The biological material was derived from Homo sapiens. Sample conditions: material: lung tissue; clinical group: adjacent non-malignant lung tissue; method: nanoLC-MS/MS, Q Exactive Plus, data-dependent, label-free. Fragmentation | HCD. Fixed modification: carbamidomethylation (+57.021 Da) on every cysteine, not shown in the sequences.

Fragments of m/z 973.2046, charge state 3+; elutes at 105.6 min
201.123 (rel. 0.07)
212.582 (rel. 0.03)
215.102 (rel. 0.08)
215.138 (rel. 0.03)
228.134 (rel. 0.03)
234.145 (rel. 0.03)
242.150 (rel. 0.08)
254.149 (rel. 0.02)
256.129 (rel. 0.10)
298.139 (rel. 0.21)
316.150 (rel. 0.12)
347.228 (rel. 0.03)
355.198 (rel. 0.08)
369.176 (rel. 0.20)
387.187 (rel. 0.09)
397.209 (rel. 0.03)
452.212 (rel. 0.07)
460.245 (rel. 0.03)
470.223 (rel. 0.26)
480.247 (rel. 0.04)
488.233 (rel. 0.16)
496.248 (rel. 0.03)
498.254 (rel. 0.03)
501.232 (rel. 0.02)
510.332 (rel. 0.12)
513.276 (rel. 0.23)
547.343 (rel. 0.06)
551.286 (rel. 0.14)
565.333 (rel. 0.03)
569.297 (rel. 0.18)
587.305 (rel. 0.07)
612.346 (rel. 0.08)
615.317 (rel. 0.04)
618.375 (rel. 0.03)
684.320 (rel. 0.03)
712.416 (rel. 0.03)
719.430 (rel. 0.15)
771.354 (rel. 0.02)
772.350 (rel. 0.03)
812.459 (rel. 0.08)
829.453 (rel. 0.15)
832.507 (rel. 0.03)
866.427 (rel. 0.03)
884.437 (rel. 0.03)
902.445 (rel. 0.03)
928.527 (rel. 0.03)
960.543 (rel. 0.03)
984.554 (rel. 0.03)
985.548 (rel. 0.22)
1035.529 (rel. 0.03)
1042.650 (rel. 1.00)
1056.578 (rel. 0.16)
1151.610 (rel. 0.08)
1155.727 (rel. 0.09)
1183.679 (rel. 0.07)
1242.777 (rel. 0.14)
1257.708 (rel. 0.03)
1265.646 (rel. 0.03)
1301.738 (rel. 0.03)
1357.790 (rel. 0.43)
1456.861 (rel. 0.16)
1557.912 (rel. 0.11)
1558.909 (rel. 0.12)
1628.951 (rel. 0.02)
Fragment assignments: internal VT = 201.123, internal DV = 215.102, internal IT = 215.138, y2 = 234.145, internal DVT-H2O = 298.139, internal DVT = 316.150, y3 = 347.228, internal DVTA = 387.187, b5 = 513.276, y5 = 547.343, y6 = 618.375, y7 = 719.430, y8 = 832.507, y10 = 1042.650, y11 = 1155.727, y12 = 1242.777, y13 = 1357.790, y14 = 1456.861, y15 = 1557.912, y15 iso1 = 1558.909, y16 = 1628.951
Peptide matches:
1. [+43.0058]-ADGILYAARDVTATVDSLPLITASILSK, probability 99%
Modifications: carbamylation on the N-terminus
Formula: C129H217N33O43
Precursor error: +3.8 ppm
Share of listed intensity explained: 52%
Backbone bonds with an ion: 14 of 27
Protein: Thymidine phosphorylase (TYMP, P19971)
Species: Homo sapiens
Residues whose order the peaks leave open: A1-L5, Y6-T12, P19-L20, S24-I25, S27-K28